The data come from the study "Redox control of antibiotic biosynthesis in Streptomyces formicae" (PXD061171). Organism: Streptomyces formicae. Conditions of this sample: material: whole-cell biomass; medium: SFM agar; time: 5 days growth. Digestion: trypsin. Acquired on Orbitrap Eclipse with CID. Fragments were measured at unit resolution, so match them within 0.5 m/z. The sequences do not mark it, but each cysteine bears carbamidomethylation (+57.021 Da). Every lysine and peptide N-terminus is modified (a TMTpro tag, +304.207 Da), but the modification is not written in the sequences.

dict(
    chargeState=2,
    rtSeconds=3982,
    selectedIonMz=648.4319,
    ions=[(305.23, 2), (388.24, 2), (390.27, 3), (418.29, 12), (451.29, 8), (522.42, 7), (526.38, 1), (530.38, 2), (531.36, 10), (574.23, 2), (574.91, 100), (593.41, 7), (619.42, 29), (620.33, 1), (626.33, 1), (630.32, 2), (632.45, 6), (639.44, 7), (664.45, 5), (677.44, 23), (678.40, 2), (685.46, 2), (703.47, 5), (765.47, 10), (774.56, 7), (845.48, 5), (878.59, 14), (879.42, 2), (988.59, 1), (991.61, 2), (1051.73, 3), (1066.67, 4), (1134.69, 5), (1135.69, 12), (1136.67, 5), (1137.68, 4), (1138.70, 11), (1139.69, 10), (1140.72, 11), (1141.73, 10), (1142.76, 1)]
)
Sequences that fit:
1. LLTAAAK: favoured
2. LITAAAK: outside chance
Precursor neutral mass: 1294.849 Da
Ion assignments (best match): 878.59 [y6] | 418.29 [b1] | 765.47 [y5] | 531.36 [b2] | 451.29 [y1] | 774.56 [b5] | 522.42 [y2] | 593.41 [y3] | 639.44 [prec-18(2+)] | 632.45 [b3] | 703.47 [b4] | 845.48 [b6] | 664.45 [y4] | 390.27 [a1] | 879.42 [y6 isotope] | 685.46 [b4-18]